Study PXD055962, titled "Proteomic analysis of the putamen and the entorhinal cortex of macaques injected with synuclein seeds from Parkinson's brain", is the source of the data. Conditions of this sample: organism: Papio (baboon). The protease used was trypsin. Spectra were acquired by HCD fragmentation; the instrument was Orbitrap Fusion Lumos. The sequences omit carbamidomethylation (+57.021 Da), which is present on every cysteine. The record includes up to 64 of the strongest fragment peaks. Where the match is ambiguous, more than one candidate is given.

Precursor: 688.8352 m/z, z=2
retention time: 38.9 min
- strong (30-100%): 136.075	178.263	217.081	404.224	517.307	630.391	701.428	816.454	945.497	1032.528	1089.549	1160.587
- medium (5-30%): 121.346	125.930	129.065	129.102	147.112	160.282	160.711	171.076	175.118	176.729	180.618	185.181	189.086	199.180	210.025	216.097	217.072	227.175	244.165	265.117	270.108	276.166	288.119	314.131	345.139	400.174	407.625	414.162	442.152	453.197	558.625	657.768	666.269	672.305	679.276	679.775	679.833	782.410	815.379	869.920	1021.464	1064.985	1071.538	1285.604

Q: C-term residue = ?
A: Arginine (R)

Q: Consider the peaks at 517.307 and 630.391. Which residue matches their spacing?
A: Spacing 113.084 -> leucine or isoleucine (L/I), residue mass 113.084.

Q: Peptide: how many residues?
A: 13 residues in total.

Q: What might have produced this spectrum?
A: TDAGSEDAILQTR
How sure: confident, 99%

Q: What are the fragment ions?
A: int AG (129.065), y1 (175.118), a2 (189.086), int IL-CO (199.180), int AGS (216.097), b2 (217.081), int IL (227.175), b3-H2O (270.108), y2 (276.166), b3 (288.119), b4 (345.139), y3 (404.224), b5-H2O (414.162), y4 (517.307), y5 (630.391), precursor-H2O++ (679.833), y6 (701.428), y7 (816.454), y8 (945.497), y9 (1032.528), y10-H2O (1071.538), y10 (1089.549), y11 (1160.587)

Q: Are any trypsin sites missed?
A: Zero missed sites.

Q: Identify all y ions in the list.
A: y1, y2, y3, y4, y5, y6, y7, y8, y9, y10 and y11.

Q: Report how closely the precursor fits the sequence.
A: Compared with the calculated m/z (688.8362), the error amounts to -1.5 ppm.